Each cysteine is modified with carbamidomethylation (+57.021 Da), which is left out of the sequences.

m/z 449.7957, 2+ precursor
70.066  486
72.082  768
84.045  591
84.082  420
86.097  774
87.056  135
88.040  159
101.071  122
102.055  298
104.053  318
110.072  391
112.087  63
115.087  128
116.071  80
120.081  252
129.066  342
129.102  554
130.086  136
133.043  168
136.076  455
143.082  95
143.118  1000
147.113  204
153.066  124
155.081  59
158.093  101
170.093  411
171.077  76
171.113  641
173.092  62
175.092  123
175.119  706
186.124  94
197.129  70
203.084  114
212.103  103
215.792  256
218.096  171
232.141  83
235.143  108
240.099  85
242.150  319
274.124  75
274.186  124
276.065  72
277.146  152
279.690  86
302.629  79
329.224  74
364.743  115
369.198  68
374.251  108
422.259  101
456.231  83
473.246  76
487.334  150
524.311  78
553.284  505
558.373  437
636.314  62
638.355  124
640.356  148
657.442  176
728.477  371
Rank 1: AVAVAIAKR
Confidence: very high, 99%
Alternative assignments: none found
Calculated monoisotopic mass: 897.5760 Da
Error: +1.0 ppm
Matched intensity: 42%
From protein: ATP-dependent 6-phosphofructokinase (EmuJ_001128600, A0A068YG69)
Protein positions: 397-405
Organism: Echinococcus multilocularis
Measured neutral mass: 897.577 Da
Order not shown by the fragments: A1-V2, A7-K8
What each peak is:
70.066  486 none
72.082  768 imm V
84.045  591 none
84.082  420 imm K-NH3
86.097  774 imm L/I
87.056  135 none
88.040  159 none
101.071  122 none
102.055  298 none
104.053  318 none
110.072  391 none
112.087  63 imm R-NH3
115.087  128 none
116.071  80 none
120.081  252 none
129.066  342 none
129.102  554 none
130.086  136 none
133.043  168 none
136.076  455 none
143.082  95 none
143.118  1000 a2
147.113  204 none
153.066  124 none
155.081  59 none
158.093  101 y1-NH3
170.093  411 none
171.077  76 none
171.113  641 b2
173.092  62 none
175.092  123 none
175.119  706 y1
186.124  94 none
197.129  70 none
203.084  114 none
212.103  103 none
215.792  256 none
218.096  171 none
232.141  83 none
235.143  108 none
240.099  85 none
242.150  319 b3
274.124  75 none
274.186  124 none
276.065  72 none
277.146  152 none
279.690  86 y5^2+
302.629  79 none
329.224  74 y6^2+
364.743  115 y7^2+
369.198  68 none
374.251  108 y3
422.259  101 none
456.231  83 none
473.246  76 none
487.334  150 y4
524.311  78 none
553.284  505 none
558.373  437 y5
636.314  62 none
638.355  124 none
640.356  148 none
657.442  176 y6
728.477  371 y7

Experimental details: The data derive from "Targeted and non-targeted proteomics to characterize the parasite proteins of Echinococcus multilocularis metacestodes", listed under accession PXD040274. This sample is of Echinococcus multilocularis origin. Recorded for this sample: material: metacestode vesicle tissue; method: nanoLC C18, Q Exactive, data-dependent label-free. Digestion was done with trypsin. MS/MS fragmentation: HCD.